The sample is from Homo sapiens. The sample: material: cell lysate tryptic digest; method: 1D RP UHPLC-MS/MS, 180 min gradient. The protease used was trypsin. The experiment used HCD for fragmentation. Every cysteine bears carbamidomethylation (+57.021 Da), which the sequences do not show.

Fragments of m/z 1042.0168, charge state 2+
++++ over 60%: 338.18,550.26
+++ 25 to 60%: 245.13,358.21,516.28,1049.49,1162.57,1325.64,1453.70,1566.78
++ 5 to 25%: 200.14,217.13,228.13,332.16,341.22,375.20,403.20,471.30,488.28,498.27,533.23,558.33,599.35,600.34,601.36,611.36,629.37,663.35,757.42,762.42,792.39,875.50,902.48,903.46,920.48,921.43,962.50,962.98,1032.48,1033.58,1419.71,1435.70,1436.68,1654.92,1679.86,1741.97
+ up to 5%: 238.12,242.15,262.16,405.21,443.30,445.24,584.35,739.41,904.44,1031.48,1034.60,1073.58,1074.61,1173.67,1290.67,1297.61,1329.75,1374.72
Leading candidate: ASPFLLQYIQEEIPDYR isolated at M+1 (confidence 90%)
Modifications: none
Monoisotopic mass: 2081.0470 Da
Cleavages seen: 12 of 16
From protein: Phosphoribosyl pyrophosphate synthase-associated protein 2 (PRPSAP2, O60256)
Residues: 165-181
Organism: Homo sapiens
Precursor neutral mass: 2082.019 Da (M+1 peak)
What each peak is:
* 217.13 = internal PF-CO
* 228.13 = a3
* 238.12 = b3-H2O
* 242.15 = internal LQ
* 245.13 = internal PF
* 332.16 = internal SPF
* 338.18 = y2
* 358.21 = internal PFL
* 375.20 = a4
* 403.20 = b4
* 405.21 = internal LQY
* 445.24 = internal SPFL
* 488.28 = a5
* 498.27 = b5-H2O
* 516.28 = b5
* 533.23 = y4-NH3
* 550.26 = y4
* 599.35 = internal PFLLQ
* 611.36 = b6-H2O
* 629.37 = b6
* 663.35 = y5
* 739.41 = b7-H2O
* 757.42 = b7
* 762.42 = internal PFLLQY
* 792.39 = y6
* 902.48 = b8-H2O
* 903.46 = b8-NH3
* 920.48 = b8
* 921.43 = y7
* 962.50 = y15++
* 1031.48 = y8-H2O
* 1032.48 = y8-H2O 13C
* 1049.49 = y8
* 1162.57 = y9
* 1290.67 = b11
* 1325.64 = y10
* 1419.71 = b12
* 1435.70 = y11-H2O
* 1436.68 = y11-NH3
* 1453.70 = y11
* 1566.78 = y12
* 1679.86 = y13